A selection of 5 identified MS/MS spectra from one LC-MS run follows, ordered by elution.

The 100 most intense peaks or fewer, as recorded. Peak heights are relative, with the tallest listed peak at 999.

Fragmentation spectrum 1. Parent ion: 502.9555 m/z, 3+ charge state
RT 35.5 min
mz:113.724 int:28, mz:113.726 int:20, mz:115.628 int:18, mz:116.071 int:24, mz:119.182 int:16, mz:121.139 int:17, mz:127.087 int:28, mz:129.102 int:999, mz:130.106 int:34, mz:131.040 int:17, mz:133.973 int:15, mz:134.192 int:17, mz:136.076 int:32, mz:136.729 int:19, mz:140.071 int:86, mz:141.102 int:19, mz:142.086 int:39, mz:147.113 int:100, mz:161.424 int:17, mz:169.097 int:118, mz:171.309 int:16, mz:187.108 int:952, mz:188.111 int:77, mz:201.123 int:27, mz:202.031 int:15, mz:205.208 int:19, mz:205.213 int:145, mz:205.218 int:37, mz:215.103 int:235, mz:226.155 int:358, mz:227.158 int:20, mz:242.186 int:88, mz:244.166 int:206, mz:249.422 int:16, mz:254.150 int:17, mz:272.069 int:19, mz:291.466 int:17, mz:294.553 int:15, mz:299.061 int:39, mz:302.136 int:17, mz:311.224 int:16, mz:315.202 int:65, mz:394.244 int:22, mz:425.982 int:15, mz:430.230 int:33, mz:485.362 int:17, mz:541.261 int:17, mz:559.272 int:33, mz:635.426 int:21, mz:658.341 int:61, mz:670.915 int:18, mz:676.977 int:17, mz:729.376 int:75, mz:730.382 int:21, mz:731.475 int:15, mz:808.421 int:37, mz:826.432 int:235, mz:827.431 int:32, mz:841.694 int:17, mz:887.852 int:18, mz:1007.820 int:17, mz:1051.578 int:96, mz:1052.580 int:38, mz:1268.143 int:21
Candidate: DVLKPKPAVEDAPK
Confidence in the match: very high, 99%
Formula: C68H115N17O21 | Theoretical neutral mass: 1505.8453 Da | Order taken from the database: D1-V2, L3-K4, P5-K6
Assignments: 129.10: y1-H2O | 130.11: y1-H2O M+1 | 141.10: internal PA-CO | 147.11: y1 | 169.10: internal PA | 187.11: a2 | 188.11: a2 M+1 | 215.10: b2 | 226.16: y2-H2O | 227.16: y2-H2O M+1 | 242.19: internal LK | 244.17: y2 | 315.20: y3 | 394.24: internal PKPA | 430.23: y4 | 541.26: y5-H2O | 559.27: y5 | 658.34: y6 | 729.38: y7 | 730.38: y7 M+1 | 808.42: y8-H2O | 826.43: y8 | 827.43: y8 M+1 | 1051.58: y10 | 1052.58: y10 M+1

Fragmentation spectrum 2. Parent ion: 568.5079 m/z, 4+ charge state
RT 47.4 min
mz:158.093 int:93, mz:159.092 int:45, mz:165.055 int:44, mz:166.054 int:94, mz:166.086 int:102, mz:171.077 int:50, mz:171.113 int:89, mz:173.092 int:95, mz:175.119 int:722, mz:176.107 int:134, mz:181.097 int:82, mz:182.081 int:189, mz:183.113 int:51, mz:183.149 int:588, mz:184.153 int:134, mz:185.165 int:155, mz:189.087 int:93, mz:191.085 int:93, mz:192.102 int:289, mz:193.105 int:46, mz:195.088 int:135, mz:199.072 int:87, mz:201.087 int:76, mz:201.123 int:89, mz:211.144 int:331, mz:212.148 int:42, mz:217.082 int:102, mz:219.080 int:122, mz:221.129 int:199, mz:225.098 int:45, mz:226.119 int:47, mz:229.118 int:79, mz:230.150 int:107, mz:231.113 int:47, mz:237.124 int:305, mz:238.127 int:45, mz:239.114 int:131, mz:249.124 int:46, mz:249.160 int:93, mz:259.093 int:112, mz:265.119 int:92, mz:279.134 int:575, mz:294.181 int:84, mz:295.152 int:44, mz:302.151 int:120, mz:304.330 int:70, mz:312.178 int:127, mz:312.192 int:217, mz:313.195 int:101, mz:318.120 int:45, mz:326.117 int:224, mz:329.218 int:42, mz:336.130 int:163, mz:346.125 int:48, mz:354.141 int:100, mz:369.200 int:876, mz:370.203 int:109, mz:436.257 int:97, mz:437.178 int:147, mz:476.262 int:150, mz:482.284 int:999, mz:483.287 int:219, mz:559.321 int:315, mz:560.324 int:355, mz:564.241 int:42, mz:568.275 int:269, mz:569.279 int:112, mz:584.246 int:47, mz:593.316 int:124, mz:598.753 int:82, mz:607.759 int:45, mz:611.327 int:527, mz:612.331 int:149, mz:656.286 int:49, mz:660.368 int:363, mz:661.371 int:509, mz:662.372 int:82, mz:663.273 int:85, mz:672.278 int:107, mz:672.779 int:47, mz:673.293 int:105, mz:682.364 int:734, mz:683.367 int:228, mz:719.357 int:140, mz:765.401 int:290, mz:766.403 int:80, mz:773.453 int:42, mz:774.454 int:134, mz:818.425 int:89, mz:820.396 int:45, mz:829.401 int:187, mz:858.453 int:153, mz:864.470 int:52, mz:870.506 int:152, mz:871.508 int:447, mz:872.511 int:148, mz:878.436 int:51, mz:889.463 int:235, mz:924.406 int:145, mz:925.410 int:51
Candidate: ESHTFAHTSSEEVM(ox)AELGHR
Confidence in the match: very high, 99%
Formula: C94H143N29O35S | Theoretical neutral mass: 2270.0022 Da | Order taken from the database: E1-S2, T4-A6, H7-E11
Assignments: 158.09: y1-NH3 | 175.12: y1 | 189.09: a2 | 199.07: b2-H2O | 217.08: b2 | 295.15: y2-NH3 | 312.18: y2 | 336.13: b3-H2O | 346.13: internal SEE | 354.14: b3 | 369.20: y3 | 370.20: y3 M+1 | 437.18: b4-H2O | 482.28: y4 | 483.29: y4 M+1 | 584.25: b5-H2O | 593.32: y5-H2O | 598.75: b11-H2O²⁺ | 607.76: b11²⁺ | 611.33: y5 | 612.33: y5 M+1 | 663.27: b12-H2O²⁺ | 672.28: b12²⁺ | 672.78: b12²⁺ M+1 | 673.29: b6 | 682.36: y6 | 683.37: y6 M+1 | 765.40: y7-CH4SO | 766.40: y7-CH4SO M+1 | 829.40: y7 | 864.47: y8-CH4SO

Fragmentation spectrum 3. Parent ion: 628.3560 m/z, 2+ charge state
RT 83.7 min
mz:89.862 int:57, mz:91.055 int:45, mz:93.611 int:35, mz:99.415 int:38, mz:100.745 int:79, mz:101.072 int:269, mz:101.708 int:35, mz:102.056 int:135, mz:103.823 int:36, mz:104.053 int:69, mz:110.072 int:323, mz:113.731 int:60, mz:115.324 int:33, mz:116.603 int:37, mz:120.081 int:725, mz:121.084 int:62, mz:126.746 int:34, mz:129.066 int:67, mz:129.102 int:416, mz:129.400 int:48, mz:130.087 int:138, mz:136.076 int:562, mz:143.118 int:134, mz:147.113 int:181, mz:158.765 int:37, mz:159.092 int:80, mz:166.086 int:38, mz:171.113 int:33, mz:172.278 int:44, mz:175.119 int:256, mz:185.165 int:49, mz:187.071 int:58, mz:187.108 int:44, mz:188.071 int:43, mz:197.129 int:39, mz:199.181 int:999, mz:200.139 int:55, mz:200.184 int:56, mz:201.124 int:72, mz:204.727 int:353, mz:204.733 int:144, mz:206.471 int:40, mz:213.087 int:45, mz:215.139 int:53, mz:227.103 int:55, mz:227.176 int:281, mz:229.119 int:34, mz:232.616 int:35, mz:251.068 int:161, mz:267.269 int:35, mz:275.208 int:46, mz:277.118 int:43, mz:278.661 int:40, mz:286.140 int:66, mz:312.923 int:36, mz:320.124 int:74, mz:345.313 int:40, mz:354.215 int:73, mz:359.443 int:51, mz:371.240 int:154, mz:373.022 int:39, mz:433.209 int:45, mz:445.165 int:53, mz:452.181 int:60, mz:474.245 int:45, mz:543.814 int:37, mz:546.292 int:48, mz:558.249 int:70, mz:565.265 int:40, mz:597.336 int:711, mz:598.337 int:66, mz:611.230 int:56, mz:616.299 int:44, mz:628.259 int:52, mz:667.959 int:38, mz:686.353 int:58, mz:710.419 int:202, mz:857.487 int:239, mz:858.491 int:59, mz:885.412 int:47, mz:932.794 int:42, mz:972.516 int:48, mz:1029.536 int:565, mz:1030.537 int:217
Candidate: LLGDFLPEPVR
Confidence in the match: very high, 99%
Formula: C59H94N14O16 | Theoretical neutral mass: 1254.6972 Da | Order taken from the database: P7-E8, P9-V10
Assignments: 102.06: immonium E | 120.08: immonium F | 121.08: immonium F M+1 | 143.12: internal LG-CO | 171.11: internal LG | 175.12: y1 | 197.13: internal PV | 199.18: a2 | 200.18: a2 M+1 | 227.10: internal PE | 227.18: b2 | 286.14: internal LGD | 320.12: internal GDF | 354.22: y3-NH3 | 371.24: y3 | 433.21: internal LGDF | 546.29: b5 | 597.34: y5 | 598.34: y5 M+1 | 710.42: y6 | 857.49: y7 | 858.49: y7 M+1 | 972.52: y8 | 1029.54: y9 | 1030.54: y9 M+1

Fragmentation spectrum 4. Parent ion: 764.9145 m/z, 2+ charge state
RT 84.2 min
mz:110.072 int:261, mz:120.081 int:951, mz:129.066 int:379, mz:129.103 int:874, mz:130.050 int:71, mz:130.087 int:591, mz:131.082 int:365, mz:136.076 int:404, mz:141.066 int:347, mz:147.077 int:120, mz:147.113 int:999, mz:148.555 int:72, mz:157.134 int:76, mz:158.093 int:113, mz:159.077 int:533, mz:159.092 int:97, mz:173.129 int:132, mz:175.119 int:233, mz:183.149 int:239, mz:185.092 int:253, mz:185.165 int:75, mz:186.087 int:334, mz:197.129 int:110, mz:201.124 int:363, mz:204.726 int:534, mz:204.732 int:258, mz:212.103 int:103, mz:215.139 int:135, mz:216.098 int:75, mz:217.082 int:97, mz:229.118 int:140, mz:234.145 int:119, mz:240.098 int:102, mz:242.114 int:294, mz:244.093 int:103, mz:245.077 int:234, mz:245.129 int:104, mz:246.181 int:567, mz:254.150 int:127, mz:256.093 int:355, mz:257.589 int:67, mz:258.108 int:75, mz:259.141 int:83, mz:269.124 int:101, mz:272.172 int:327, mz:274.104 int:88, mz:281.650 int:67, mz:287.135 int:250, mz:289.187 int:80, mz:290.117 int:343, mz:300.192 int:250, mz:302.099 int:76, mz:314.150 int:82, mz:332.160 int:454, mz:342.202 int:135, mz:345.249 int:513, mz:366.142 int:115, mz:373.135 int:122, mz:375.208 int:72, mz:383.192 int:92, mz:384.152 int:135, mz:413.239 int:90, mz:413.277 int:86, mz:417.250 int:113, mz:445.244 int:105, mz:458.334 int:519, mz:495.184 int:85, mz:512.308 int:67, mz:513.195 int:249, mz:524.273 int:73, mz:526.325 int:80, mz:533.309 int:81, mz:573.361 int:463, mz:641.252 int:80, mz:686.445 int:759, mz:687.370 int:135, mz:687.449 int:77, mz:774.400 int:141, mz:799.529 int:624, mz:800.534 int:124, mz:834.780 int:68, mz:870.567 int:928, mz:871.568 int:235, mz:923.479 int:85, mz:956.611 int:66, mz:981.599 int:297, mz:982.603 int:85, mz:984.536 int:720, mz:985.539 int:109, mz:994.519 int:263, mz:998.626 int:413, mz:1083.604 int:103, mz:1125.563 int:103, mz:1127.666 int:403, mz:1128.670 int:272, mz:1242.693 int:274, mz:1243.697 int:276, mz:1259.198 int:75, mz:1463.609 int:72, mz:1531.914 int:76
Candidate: GAGTDEQALIDIVVK
Confidence in the match: very high, 99%
Formula: C66H113N17O24 | Theoretical neutral mass: 1527.8144 Da | Order taken from the database: G1-A2
Assignments: 129.07: b2 | 129.10: y1-H2O | 130.09: y1-NH3 | 147.11: y1 | 158.09: a3 | 186.09: b3 | 246.18: y2 | 256.09: internal GTD-H2O | 259.14: a4 | 269.12: b4-H2O | 274.10: internal GTD | 287.14: b4 | 342.20: internal LID | 345.25: y3 | 373.14: internal DEQ | 384.15: b5-H2O | 413.24: internal ALID | 458.33: y4 | 513.20: b6-H2O | 573.36: y5 | 641.25: b7-H2O | 686.45: y6 | 687.45: y6 M+1 | 799.53: y7 | 800.53: y7 M+1 | 870.57: y8 | 871.57: y8 M+1 | 981.60: y9-NH3 | 982.60: y9-NH3 M+1 | 998.63: y9 | 1127.67: y10 | 1128.67: y10 M+1 | 1242.69: y11 | 1243.70: y11 M+1
Apparently also in the isolation window: SPFIVPISPLGDASK (2+, m/z 764.43): 185.09: b2 | 234.15: y2 | 332.16: b3 | 445.24: b4 | 687.37: y7 | 774.40: y8 | 984.54: y10 | 1083.60: y11

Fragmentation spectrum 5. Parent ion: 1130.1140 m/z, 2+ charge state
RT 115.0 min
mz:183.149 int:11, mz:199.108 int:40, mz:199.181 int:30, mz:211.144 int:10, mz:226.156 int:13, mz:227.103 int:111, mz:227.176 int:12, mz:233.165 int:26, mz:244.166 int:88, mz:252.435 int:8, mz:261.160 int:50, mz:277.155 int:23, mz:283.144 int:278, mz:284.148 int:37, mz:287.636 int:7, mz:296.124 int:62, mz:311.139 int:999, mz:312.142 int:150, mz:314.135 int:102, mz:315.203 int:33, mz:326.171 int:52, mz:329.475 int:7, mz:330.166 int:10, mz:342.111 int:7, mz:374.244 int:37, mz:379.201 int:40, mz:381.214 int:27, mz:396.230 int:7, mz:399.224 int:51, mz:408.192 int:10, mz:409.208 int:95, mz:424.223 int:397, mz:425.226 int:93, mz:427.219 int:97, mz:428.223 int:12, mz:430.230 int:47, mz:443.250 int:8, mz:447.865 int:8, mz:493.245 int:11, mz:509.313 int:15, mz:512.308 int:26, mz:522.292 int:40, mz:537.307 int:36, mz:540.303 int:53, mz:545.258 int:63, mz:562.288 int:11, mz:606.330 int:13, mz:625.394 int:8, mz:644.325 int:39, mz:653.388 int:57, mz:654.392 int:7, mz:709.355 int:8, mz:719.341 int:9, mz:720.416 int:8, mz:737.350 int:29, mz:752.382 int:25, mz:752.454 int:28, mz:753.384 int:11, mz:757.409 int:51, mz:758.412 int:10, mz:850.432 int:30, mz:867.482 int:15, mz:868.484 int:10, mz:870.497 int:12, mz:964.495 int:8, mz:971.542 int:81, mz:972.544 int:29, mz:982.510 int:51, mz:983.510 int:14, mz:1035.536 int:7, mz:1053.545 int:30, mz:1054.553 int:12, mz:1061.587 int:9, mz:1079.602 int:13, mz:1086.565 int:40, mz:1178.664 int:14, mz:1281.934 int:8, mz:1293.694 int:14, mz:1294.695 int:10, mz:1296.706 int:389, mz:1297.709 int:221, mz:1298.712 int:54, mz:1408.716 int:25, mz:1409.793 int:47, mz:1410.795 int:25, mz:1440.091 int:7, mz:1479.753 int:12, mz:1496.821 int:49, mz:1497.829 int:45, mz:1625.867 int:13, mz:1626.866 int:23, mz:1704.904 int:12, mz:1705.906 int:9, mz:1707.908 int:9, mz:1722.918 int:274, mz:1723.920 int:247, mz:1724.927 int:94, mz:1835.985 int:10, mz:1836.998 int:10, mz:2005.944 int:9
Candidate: YFILPESLPLDTLLVDDAPK
Confidence in the match: very high, 99%
Formula: C107H167N21O32 | Theoretical neutral mass: 2258.2086 Da | Order taken from the database: Y1-F2, P9-L10, P19-K20
Assignments: 183.15: internal LP-CO | 199.11: internal PE-CO | 199.18: internal IL-CO | 211.14: internal LP | 226.16: y2-H2O | 227.10: internal PE | 227.18: internal IL | 233.17: internal FI-CO | 244.17: y2 | 261.16: internal FI | 283.14: a2 | 284.15: a2 M+1 | 296.12: internal PES-H2O | 311.14: b2 | 312.14: b2 M+1 | 314.14: internal PES | 315.20: y3 | 326.17: internal PLD | 330.17: internal ESL | 374.24: internal FIL | 396.23: a3 | 424.22: b3 | 425.23: b3 M+1 | 427.22: internal LPES | 428.22: internal LPES M+1 | 430.23: y4 | 443.25: internal LDTL | 509.31: a4 | 537.31: b4 | 540.30: internal PLDTL | 545.26: y5 | 644.33: y6 | 653.39: internal PLDTLL | 654.39: internal PLDTLL M+1 | 757.41: y7 | 758.41: y7 M+1 | 850.43: b7 | 870.50: y8 | 971.54: y9 | 972.54: y9 M+1 | 1086.57: y10 | 1296.71: y12 | 1297.71: y12 M+1 | 1298.71: y12 M+2 | 1409.79: y13 | 1410.80: y13 M+1 | 1496.82: y14 | 1497.83: y14 M+1 | 1625.87: y15 | 1626.87: y15 M+1 | 1704.90: y16-H2O | 1705.91: y16-H2O M+1 | 1722.92: y16 | 1723.92: y16 M+1 | 1724.93: y16 M+2 | 1835.99: y17 | 1837.00: y17 M+1

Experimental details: The sample was digested using trypsin. The instrument used was Q Exactive.